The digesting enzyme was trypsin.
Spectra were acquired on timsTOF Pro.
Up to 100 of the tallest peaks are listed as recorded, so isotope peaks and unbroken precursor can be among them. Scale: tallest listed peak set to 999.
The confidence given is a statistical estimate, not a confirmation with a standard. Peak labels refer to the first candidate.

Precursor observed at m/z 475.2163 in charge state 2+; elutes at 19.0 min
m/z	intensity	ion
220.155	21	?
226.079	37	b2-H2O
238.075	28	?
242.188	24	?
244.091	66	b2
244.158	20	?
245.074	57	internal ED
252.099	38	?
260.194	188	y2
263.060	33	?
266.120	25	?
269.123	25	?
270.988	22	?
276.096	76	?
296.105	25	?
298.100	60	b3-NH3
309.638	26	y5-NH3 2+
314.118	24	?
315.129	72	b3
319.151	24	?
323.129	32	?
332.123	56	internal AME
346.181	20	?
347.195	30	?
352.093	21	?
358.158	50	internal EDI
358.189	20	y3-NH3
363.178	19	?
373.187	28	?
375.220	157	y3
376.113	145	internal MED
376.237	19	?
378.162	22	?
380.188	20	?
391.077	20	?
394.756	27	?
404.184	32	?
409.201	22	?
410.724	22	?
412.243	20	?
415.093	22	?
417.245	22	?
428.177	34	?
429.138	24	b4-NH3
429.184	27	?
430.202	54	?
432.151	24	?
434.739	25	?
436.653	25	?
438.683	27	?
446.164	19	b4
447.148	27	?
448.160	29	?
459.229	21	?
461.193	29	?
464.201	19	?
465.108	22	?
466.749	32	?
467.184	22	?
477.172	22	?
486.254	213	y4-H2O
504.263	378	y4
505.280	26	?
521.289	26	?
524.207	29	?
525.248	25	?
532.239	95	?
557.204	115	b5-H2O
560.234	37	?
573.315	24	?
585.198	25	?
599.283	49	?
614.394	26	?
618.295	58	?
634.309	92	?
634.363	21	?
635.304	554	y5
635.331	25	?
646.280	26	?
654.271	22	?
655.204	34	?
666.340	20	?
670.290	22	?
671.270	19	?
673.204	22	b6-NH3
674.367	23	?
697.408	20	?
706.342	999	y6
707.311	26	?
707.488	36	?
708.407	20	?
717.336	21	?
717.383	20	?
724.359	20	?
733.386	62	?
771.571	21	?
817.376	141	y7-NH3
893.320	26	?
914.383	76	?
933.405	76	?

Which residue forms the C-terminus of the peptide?
Lysine, written K.

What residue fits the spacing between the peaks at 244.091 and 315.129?
Observed difference: 71.038. Matching residue: alanine (A). Residue mass: 71.037.

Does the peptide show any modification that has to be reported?
Nope.

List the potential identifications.
DQAMEDIK
Assignment confidence: 0.99
Not ruled out: none in contention

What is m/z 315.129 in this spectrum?
The ion b3 accounts for m/z 315.129: the first 3 residues (DQA), charge 1+.

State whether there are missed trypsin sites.
Missed sites: 0.